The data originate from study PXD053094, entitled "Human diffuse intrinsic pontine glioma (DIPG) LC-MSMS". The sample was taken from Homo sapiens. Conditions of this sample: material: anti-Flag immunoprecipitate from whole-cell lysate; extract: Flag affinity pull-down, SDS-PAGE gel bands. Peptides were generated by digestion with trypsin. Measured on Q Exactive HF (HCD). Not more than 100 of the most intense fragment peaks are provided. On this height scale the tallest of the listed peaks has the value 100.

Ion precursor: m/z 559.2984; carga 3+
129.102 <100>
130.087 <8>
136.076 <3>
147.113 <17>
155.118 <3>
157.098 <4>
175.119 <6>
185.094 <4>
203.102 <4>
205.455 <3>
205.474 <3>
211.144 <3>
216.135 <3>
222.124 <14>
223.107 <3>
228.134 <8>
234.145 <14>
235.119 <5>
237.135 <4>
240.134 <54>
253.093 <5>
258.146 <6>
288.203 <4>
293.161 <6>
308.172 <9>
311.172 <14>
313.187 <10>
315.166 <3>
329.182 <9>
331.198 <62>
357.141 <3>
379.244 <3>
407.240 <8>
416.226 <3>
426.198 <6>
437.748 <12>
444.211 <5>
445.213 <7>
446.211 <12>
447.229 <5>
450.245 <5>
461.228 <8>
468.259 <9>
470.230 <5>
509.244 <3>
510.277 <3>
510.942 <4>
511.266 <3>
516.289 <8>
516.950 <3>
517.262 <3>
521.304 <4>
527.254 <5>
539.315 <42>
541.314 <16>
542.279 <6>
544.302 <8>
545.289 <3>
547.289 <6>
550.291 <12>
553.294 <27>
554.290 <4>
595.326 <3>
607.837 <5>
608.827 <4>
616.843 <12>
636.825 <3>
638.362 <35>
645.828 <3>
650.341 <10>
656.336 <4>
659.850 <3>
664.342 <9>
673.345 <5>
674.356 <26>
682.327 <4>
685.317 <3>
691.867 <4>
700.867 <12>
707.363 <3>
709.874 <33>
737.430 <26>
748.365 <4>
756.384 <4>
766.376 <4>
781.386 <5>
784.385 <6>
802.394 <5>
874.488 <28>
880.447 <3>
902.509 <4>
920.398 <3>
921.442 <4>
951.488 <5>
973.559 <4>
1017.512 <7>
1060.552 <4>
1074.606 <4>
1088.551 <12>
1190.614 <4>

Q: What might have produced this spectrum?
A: EKAN[Deamidated]GTTVHVGIHPSK, almost certain, 99%

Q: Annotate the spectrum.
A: 147.113: y1 | 234.145: y2 | 331.198: y3 | 468.259: y4 | 638.362: y6 | 737.430: y7 | 874.488: y8 | 437.748: y8²⁺ | 973.559: y9 | 1074.606: y10 | 616.843: y12²⁺ | 674.356: y13²⁺ | 709.874: y14²⁺ | 258.146: b2 | 329.182: b3 | 444.211: b4 | 802.394: b8 | 470.230: b9²⁺ | 673.345: b13²⁺ | 129.102: y1-H2O | 130.087: y1-NH3 | 216.135: y2-H2O | 313.187: y3-H2O | 157.098: y3-H2O²⁺ | 450.245: y4-H2O | 607.837: y12-H2O²⁺ | 700.867: y14-H2O²⁺ | 240.134: b2-H2O | 311.172: b3-H2O | 426.198: b4-H2O | 685.317: b7-H2O | 784.385: b8-H2O | 921.442: b9-H2O | 461.228: b9-H2O²⁺ | 1190.614: b12-H2O | 664.342: b13-H2O²⁺ | 756.384: b15-H2O²⁺ | 553.294: precursor-H2O³⁺ | 185.094: internal-PS | 203.102: internal-TT | 235.119: internal-HP | 237.135: internal-VH | 308.172: internal-GIH | 315.166: internal-KAN[Deamidated] | 407.240: internal-HVGI

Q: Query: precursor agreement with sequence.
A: Theoretical m/z 559.2969; mass error +2.6 ppm.

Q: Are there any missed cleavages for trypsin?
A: 1, after K2.